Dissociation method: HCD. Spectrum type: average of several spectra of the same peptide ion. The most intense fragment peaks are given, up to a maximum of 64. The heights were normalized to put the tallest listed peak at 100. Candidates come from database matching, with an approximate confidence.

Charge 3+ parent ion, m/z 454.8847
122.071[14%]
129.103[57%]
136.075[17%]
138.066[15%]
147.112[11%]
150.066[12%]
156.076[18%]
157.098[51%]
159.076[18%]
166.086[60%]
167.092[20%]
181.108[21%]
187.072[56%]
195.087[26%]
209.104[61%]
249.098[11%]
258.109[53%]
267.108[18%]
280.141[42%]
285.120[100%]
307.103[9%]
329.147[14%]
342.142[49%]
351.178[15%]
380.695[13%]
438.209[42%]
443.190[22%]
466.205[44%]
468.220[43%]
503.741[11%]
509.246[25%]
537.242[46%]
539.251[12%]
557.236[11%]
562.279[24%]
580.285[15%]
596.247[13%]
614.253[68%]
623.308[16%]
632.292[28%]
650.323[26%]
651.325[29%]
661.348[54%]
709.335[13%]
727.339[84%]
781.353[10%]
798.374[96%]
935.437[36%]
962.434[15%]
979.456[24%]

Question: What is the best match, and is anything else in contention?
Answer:
- VGEAAHALGNTGHE (prob. 99%)

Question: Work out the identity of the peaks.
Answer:
- y2, 285.12
- y3, 342.14
- y4, 443.19
- y5, 557.24
- y6, 614.25
- y7, 727.34
- y8, 798.37
- y9, 935.44
- y9^2, 468.22
- y10^2, 503.74
- y13^2, 632.29
- b2, 157.10
- y2-18, 267.11
- y6-18, 596.25
- y7-18, 709.34
- y8-17, 781.35
- a2, 129.10
- internal TG, 159.08
- internal GH-28, 167.09
- internal AH-28, 181.11
- internal GE, 187.07
- internal GH, 195.09
- internal AH, 209.10
- internal GEA, 258.11
- internal AAH, 280.14
- internal GEAA, 329.15
- internal AAHA, 351.18

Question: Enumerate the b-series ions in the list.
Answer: b2.

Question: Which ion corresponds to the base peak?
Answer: Assignment for m/z 285.120: y2, i.e. the last 2 residues (HE), charge 1+.

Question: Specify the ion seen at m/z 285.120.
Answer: Ion y2 is the peak at m/z 285.120: the last 2 residues (HE), charge 1+.

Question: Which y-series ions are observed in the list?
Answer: y2, y3, y4, y5, y6, y7, y8, y9, y10 and y13.